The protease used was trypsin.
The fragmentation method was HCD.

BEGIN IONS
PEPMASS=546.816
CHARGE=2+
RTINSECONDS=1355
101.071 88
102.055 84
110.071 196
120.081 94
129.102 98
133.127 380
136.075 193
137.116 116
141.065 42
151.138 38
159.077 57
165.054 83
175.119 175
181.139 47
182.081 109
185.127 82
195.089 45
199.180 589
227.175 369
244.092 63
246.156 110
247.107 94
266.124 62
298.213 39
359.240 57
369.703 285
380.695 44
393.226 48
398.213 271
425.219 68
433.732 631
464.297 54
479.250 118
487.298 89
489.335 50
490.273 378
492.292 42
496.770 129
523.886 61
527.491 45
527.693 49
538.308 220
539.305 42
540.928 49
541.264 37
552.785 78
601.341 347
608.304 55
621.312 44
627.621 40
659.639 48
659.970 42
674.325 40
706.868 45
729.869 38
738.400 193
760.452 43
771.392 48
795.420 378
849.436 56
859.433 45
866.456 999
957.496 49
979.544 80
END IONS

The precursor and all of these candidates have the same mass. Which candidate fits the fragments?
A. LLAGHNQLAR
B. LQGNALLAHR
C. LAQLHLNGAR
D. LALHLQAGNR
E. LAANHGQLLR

A

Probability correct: 0.99
Identified fragments: 175.119 [y1] | 246.156 [y2] | 359.240 [y3] | 487.298 [y4] | 601.341 [y5] | 738.400 [y6] | 369.703 [y6++] | 795.420 [y7] | 398.213 [y7++] | 866.456 [y8] | 433.732 [y8++] | 979.544 [y9] | 490.273 [y9++] | 227.175 [b2] | 298.213 [b3] | 492.292 [b5] | 849.436 [y8-NH3] | 425.219 [y8-NH3++] | 199.180 [a2] | 464.297 [a5] | 538.308 [p-NH3++] | 185.127 [int. LA] | 195.089 [int. GH] | 266.124 [int. AGH] | 101.071 [imm Q] | 110.071 [imm H]